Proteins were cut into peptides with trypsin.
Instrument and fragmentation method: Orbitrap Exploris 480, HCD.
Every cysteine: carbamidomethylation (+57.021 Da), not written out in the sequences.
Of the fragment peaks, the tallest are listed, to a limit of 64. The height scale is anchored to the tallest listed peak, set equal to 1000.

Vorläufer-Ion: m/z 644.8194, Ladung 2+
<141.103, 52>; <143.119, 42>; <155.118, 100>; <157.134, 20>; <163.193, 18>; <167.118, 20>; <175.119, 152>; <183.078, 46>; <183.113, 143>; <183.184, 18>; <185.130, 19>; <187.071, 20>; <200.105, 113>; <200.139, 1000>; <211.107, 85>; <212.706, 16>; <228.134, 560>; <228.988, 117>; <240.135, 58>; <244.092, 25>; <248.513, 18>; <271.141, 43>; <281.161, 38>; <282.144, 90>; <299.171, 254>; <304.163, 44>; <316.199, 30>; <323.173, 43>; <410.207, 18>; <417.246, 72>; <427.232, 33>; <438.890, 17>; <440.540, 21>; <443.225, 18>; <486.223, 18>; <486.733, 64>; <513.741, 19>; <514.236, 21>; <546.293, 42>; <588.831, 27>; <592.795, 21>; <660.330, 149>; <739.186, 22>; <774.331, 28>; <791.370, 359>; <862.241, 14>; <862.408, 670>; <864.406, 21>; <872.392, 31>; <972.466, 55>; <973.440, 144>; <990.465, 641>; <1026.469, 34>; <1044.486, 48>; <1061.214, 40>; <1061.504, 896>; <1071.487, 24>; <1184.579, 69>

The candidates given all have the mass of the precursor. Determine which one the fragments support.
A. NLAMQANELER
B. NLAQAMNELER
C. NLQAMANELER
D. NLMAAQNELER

B, that is, NLAQAMNELER. b and y ions matched to peaks: 10 for A, 13 for B, 10 for C and 8 for D.

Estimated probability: 99%
Fragment ions: 200.139 is a2 | 1061.504 is y9 | 862.408 is y7 | 990.465 is y8 | 228.134 is b2 | 791.370 is y6 | 299.171 is b3 | 175.119 is y1 | 660.330 is y5 | 973.440 is y8-NH3 | 200.105 is int(AQ) | 282.144 is b3-NH3 | 211.107 is b2-NH3 | 417.246 is y3 | 486.733 is y8-H2O++ | 1044.486 is y9-NH3 | 304.163 is y2 | 271.141 is int(AQA) | 546.293 is y4 | 281.161 is b3-H2O | 427.232 is b4 | 872.392 is b8 | 244.092 is int(NE) | 157.134 is int(LA-CO) | 185.130 is int(LA) | 410.207 is b4-NH3 | 486.223 is int(NELE)